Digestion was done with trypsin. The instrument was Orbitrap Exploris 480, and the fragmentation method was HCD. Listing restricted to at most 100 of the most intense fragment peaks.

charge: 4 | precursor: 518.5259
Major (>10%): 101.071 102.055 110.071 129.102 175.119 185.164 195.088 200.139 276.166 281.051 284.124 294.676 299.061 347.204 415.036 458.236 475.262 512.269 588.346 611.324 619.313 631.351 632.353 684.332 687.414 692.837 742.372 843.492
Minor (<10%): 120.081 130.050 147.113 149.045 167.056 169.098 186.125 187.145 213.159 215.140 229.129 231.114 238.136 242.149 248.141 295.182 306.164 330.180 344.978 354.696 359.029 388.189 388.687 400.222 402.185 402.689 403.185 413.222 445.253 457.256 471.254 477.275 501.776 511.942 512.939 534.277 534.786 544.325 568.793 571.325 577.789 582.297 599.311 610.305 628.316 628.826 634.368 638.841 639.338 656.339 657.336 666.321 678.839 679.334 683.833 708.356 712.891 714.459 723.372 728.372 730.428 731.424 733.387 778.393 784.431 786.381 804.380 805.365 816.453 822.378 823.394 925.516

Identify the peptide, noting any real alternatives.
- AKAEAQGKPADSTEVLQATR (0.99)

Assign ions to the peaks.
| m/z | ion |
|---|---|
| 101.07 | imm. Q |
| 102.06 | imm. E |
| 169.10 | internal PA |
| 175.12 | y1 |
| 185.16 | internal VL-CO |
| 186.13 | internal GK |
| 200.14 | b2 |
| 213.16 | internal VL |
| 229.13 | y4-H2O++ |
| 238.14 | y4++ |
| 242.15 | internal LQ |
| 276.17 | y2 |
| 284.12 | internal PAD |
| 294.68 | y5++ |
| 330.18 | y3-NH3 |
| 347.20 | y3 |
| 400.22 | b4 |
| 457.26 | y4-H2O |
| 458.24 | y4-NH3 |
| 471.25 | b5 |
| 475.26 | y4 |
| 534.28 | b11++ |
| 568.79 | b12-H2O++ |
| 571.33 | y5-NH3 |
| 577.79 | b12++ |
| 588.35 | y5 |
| 599.31 | b6 |
| 619.31 | b13-H2O++ |
| 628.32 | b13++ |
| 656.34 | b7 |
| 683.83 | b14-H2O++ |
| 684.33 | b14-H2O++ iso1 |
| 687.41 | y6 |
| 692.84 | b14++ |
| 728.37 | y14-NH3++ |
| 742.37 | b15++ |
| 784.43 | b8 |
| 816.45 | y7 |